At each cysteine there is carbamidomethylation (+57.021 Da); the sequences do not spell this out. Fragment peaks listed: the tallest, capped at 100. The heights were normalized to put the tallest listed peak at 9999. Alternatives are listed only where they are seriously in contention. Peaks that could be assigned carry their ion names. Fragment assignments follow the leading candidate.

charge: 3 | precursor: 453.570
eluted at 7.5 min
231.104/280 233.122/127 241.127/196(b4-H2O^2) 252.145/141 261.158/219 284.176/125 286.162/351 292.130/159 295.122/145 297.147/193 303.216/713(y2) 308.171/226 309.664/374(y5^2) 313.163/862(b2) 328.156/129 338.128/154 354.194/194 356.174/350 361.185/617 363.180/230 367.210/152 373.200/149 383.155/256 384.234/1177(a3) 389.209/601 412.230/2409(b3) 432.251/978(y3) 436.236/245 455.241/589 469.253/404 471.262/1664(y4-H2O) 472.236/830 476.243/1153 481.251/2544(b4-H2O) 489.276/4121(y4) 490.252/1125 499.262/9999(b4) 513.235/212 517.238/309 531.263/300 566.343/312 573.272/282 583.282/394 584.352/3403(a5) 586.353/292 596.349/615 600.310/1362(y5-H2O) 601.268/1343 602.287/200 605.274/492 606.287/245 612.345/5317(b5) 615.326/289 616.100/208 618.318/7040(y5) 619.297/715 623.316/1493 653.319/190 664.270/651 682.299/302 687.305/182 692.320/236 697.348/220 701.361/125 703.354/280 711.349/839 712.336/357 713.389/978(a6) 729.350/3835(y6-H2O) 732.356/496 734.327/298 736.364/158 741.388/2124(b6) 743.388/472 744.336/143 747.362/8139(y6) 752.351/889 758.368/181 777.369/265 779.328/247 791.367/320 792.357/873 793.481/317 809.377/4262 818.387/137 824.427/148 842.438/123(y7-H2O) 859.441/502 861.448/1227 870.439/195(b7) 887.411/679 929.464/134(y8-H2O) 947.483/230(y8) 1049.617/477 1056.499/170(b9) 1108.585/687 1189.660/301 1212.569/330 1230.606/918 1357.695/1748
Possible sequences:
1. (fo)-RQVSIEEGERK - highly likely
Modifications: formylation on the N-terminus
Elemental formula: C55H95N19O21
Calculated mass: 1357.6950 Da
From protein: Ras-related protein Rab-6A (Rab6a, P35279)
Location: 134-144
Precursor neutral mass: 1357.688 Da
Residues whose order the peaks leave open: R1-Q2, R10-K11

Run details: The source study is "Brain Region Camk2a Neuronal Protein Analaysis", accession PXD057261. This sample is of Mus musculus origin. The sample: extract: BONCAT-labelled protein enrichment (DBCO beads). The digestion used trypsin. Spectra were acquired on timsTOF Pro.